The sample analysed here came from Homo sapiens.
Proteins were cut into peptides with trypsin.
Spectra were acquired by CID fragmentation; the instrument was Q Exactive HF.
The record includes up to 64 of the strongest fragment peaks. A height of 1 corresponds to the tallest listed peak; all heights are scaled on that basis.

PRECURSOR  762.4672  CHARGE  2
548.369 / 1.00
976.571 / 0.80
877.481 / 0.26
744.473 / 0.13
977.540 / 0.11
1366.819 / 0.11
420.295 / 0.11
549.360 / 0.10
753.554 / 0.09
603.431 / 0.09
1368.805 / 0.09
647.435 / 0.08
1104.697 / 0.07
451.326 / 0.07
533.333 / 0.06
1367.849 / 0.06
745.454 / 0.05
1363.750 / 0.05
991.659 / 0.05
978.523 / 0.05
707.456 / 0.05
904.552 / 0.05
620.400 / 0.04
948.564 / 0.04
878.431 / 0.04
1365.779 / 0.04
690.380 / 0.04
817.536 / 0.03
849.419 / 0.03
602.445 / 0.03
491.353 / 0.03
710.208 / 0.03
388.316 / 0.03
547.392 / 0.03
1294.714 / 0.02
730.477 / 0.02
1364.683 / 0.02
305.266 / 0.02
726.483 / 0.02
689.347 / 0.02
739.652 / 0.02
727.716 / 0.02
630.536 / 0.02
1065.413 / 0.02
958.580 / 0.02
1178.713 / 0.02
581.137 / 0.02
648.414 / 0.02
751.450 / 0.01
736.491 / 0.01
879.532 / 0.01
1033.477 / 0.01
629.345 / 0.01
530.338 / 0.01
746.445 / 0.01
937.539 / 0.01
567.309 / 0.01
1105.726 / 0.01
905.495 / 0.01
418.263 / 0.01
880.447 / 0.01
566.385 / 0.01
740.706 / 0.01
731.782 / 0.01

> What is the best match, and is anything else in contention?
#1 (tmtpro)-DLSSGLVPK(tmtpro) (99%)

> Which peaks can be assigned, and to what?
451.326 → y1
533.333 → b2
548.369 → y2
647.435 → y3
689.347 → b4-H2O
817.536 → y5
877.481 → b6
904.552 → y6
948.564 → a7
958.580 → b7-H2O
976.571 → b7
1104.697 → y8

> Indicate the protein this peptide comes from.
Transcription termination factor 2 (TTF2, Q9UNY4), residues 177 to 185.